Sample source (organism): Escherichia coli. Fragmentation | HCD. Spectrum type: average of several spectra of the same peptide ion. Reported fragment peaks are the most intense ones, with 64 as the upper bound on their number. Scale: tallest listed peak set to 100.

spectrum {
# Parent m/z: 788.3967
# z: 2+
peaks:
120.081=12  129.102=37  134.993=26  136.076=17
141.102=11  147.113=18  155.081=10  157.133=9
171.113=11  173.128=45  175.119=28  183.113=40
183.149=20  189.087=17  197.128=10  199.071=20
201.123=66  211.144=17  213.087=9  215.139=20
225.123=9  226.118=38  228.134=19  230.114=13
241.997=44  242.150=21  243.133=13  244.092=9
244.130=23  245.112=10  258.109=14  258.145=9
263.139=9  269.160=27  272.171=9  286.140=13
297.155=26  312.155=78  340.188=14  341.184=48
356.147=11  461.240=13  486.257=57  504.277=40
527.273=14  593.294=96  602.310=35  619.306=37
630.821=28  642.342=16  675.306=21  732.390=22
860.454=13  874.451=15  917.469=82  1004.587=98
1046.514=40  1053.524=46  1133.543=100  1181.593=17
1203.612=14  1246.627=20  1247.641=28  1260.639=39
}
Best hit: ISELSEGQIDTLRD (secure)
Molecular formula: C65H110N18O27
Intensity explained: 34%
Bonds covered: 9 of 13
Organism: Escherichia coli
Marked peaks:
173.128 a2
183.113 b2-H2O
201.123 b2
312.155 b3-H2O
504.277 y4
619.306 y5
732.390 y6
860.454 y7
917.469 y8
1046.514 y9
1133.543 y10
1246.627 y11
1247.641 y11 iso1